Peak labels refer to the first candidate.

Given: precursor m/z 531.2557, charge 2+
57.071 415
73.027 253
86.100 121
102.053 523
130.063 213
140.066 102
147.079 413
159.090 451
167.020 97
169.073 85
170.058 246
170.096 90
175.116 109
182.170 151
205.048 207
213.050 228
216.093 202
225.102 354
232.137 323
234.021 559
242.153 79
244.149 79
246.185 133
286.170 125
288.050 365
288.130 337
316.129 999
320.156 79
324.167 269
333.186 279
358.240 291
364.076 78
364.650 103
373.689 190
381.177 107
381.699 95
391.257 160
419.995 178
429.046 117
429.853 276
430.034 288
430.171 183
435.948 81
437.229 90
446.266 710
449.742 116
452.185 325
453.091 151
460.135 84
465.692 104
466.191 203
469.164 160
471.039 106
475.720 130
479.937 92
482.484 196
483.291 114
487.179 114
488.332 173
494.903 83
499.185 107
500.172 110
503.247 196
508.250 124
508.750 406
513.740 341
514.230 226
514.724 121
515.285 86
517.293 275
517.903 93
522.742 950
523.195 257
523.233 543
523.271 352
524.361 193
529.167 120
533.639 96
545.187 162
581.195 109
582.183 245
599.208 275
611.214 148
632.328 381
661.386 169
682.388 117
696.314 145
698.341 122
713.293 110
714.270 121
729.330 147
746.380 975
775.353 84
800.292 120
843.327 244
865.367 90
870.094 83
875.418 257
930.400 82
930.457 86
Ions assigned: y1 +R (175.12), y2 +G (232.14), y3 +T (333.19), y4 +I (446.27), y6 +DA (632.33), y7 +N (746.38), y7^2+ (373.69), y8 +E (875.42), b2 +WE (316.13), b3 +N (430.17), b4 +D (545.19), b6 +AI (729.33), b5-NH3 (599.21), a2 (288.13), parent-NH3^2+ (522.74), Imm-E (102.05), Imm-W (159.09)
Peptide call: WENDAITGR
Reliability: almost certain
Not ruled out: none
Molecular formula: C45H68N14O16
Theoretical neutral mass: 1060.4938 Da
Precursor mass error: +2.9 ppm
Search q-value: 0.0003

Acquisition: The sample was prepared from Morus alba. Recorded for this sample: material: suspension culture cells; extract: total protein, phenol extraction, tryptic digest. The digestion used trypsin. Acquired on 6550 iFunnel Q-TOF LC/MS with CID.